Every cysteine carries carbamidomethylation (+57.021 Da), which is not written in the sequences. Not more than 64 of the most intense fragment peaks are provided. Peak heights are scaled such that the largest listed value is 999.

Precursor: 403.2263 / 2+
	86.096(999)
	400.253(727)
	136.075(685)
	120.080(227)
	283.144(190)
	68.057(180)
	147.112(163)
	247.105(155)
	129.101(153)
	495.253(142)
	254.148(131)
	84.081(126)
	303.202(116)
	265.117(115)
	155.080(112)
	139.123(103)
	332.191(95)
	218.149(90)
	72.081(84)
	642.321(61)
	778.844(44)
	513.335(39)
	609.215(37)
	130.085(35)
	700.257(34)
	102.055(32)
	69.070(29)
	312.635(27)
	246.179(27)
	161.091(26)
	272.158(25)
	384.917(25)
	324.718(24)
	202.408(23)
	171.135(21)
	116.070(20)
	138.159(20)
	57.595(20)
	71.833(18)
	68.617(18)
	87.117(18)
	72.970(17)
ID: EYIPGVK (strong)
PTMs: none; Molecular formula: C38H60N8O11; Calculated monoisotopic mass: 804.4382 Da; Mass error: -0.1 ppm; Share of listed intensity explained: 68%; Backbone bonds with an ion: 5 of 6; Measured neutral mass: 804.438 Da; Residues whose order the peaks leave open: E1-Y2
Interpreted peaks: 86.096 [immonium L/I], 400.253 [y(4)+], 136.075 [immonium Y], 147.112 [y(1)+], 129.101 [y(1)-H2O+], 254.148 [internal PGV], 84.081 [immonium K-NH3], 303.202 [y(3)+], 265.117 [a(2)+], 155.080 [internal PG], 72.081 [immonium V], 513.335 [y(5)+], 130.085 [y(1)-NH3+], 102.055 [a(1)+], 246.179 [y(2)+]

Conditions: Sample source (organism): Paramecium tetraurelia. Digestion was done with trypsin. The instrument in this experiment was timsTOF Pro 2.